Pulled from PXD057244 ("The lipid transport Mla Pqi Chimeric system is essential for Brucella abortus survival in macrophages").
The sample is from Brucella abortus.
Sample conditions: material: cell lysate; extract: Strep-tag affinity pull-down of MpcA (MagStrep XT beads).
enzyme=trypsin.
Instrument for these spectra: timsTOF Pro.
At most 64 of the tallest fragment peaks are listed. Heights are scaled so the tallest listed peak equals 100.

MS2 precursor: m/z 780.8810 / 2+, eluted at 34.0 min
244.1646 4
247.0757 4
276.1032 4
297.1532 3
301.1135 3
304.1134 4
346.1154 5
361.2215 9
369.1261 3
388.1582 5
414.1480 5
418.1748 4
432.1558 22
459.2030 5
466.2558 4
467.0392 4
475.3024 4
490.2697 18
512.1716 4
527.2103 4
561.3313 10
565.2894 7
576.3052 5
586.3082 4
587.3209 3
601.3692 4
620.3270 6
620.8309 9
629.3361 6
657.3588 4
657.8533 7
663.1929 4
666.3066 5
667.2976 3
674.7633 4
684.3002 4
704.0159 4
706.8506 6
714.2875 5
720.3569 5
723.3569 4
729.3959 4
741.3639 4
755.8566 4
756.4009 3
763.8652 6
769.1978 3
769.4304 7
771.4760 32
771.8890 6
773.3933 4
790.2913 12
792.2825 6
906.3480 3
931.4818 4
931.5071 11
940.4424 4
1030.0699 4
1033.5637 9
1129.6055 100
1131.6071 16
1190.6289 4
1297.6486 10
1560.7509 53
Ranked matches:
1. MDGQPTC[Carbamidomethyl]PLSISVR - 99%
PTMs: carbamidomethylation on C7
Chemical formula: C64H109N19O22S2
Error: +2.5 ppm
Explained intensity: 58%
Observed mass: 1559.747 Da
Order taken from the database: M1-D2, P5-T6, P8-L9, S10-I11, S12-R14
Peak identities:
244.1646 4 ?
247.0757 4 b_2
276.1032 4 a_3
297.1532 3 ?
301.1135 3 int DGQ
304.1134 4 ?
346.1154 5 ?
361.2215 9 y_3
369.1261 3 ?
388.1582 5 ?
414.1480 5 b_4-H2O
418.1748 4 ?
432.1558 22 b_4
459.2030 5 ?
466.2558 4 y_8++
467.0392 4 ?
475.3024 4 ?
490.2697 18 ?
512.1716 4 ?
527.2103 4 ?
561.3313 10 y_5
565.2894 7 ?
576.3052 5 ?
586.3082 4 ?
587.3209 3 ?
601.3692 4 ?
620.3270 6 y_11-H2O++
620.8309 9 y_11-NH3++
629.3361 6 y_11++
657.3588 4 ?
657.8533 7 y_12++
663.1929 4 ?
666.3066 5 ?
667.2976 3 ?
674.7633 4 ?
684.3002 4 ?
704.0159 4 ?
706.8506 6 y_13-NH3++
714.2875 5 ?
720.3569 5 ?
723.3569 4 ?
729.3959 4 ?
741.3639 4 ?
755.8566 4 ?
756.4009 3 ?
763.8652 6 ?
769.1978 3 ?
769.4304 7 ?
771.4760 32 y_7
771.8890 6 ?
773.3933 4 ?
790.2913 12 b_7
792.2825 6 ?
906.3480 3 ?
931.4818 4 ?
931.5071 11 y_8
940.4424 4 ?
1030.0699 4 ?
1033.5637 9 ?
1129.6055 100 y_10
1131.6071 16 ?
1190.6289 4 ?
1297.6486 10 y_12-NH3
1560.7509 53 precursor